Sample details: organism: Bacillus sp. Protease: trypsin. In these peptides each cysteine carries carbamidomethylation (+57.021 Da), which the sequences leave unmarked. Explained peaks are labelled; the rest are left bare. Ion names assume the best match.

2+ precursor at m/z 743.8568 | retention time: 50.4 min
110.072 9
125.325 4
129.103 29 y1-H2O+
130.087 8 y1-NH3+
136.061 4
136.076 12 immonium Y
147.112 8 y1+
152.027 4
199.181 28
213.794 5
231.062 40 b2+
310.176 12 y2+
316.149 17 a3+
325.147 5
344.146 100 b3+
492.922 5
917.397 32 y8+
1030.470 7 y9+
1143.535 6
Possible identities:
1) DDILIDGGNTYYK - 99%
PTMs: none; Formula: C66H99N15O24; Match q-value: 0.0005